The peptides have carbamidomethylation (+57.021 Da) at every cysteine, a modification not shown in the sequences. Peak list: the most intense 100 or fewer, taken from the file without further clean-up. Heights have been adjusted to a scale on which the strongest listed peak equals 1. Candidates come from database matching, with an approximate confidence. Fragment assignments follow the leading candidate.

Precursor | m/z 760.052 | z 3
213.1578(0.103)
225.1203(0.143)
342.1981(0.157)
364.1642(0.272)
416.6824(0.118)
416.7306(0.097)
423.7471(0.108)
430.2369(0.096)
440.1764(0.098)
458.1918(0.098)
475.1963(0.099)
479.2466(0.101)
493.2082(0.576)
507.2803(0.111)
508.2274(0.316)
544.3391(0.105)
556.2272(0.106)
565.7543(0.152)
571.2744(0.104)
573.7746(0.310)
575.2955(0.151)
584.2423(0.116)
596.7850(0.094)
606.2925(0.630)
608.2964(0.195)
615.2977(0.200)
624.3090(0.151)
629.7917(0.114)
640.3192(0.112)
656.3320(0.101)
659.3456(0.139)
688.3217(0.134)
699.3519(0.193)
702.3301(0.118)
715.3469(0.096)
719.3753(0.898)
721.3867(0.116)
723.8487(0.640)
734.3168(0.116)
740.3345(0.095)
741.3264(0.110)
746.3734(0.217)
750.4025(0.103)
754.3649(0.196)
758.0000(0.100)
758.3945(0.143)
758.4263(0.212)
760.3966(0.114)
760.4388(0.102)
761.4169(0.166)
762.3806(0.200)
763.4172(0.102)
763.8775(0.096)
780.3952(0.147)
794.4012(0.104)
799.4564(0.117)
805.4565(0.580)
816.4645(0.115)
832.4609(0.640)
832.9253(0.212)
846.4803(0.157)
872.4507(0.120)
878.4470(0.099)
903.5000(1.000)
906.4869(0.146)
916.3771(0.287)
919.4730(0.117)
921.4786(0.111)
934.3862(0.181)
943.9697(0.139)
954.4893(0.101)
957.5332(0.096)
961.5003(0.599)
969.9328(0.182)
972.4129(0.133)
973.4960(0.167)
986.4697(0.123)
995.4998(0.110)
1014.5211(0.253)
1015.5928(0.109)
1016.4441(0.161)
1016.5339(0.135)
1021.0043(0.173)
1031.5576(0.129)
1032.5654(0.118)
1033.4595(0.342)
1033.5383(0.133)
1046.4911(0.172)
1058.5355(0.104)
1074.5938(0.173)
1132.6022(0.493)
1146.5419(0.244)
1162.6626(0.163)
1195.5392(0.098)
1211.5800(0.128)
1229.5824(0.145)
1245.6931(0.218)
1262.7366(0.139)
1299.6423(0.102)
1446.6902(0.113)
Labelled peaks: y8 903.5000, y6 719.3753, y7 832.4609, y5 606.2925, y4 493.2082, y10 1132.6022, b11 1033.4595, b10-H2O 916.3771, y3 364.1642, y9-NH3 1014.5211, b12 1146.5419, y11 1245.6931, b10 934.3862, b13-H2O 1229.5824, y9 1031.5576, y9 isotope 1032.5654, b15 1446.6902, y9-H2O++ 507.2803, y14-NH3++ 750.4025, y4-H2O 475.1963, y7++ 416.7306
Proposed peptides: {"VAGDGTTCATVLTQAILIEGCK": 0.90}
Chemical formula: C95H164N26O34S2
Theoretical neutral mass: 2277.1345 Da
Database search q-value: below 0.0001

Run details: The biological material was derived from Arabidopsis thaliana. Conditions of this sample: extract: IgG bead affinity purification, in-gel tryptic digest. Digestion of the proteins employed trypsin. Mass spectrometer used: maXis.